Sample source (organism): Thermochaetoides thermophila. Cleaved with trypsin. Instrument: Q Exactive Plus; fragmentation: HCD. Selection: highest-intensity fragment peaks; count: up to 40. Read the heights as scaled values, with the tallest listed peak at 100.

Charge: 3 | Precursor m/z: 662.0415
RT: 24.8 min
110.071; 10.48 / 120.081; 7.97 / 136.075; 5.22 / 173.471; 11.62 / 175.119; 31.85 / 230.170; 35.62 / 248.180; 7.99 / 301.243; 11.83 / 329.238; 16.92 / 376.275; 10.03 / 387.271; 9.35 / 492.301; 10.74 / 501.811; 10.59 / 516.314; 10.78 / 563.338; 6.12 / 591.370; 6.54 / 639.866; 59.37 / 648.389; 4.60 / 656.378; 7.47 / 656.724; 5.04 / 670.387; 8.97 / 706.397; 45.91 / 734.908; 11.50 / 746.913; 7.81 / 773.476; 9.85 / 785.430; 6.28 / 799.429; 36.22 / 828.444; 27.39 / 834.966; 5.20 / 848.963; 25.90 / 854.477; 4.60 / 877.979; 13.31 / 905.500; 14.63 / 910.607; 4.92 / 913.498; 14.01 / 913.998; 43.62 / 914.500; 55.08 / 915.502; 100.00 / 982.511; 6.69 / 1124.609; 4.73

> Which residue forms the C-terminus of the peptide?
Arginine, symbol R.

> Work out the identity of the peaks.
175.12,y1
387.27,y3
516.31,y4
501.81,y6 2+
639.87,y8 2+
746.91,y10 2+
828.44,y11 2+
329.24,b1
492.30,b2
591.37,b3
706.40,b4
982.51,b6
670.39,b7 2+
734.91,b8 2+
799.43,b9 2+
848.96,b10 2+
905.50,b11 2+
301.24,a1
120.08,immonium F
136.08,immonium Y
230.17,tag ion

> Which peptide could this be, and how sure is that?
[TMT6plex]-VYVDFEK[TMT6plex]EEVIR 0.99

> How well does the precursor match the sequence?
Theoretical m/z 662.0434; mass error -2.8 ppm.

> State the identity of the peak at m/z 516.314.
m/z 516.314, ion y4, the last 4 residues (EVIR), charge 1+.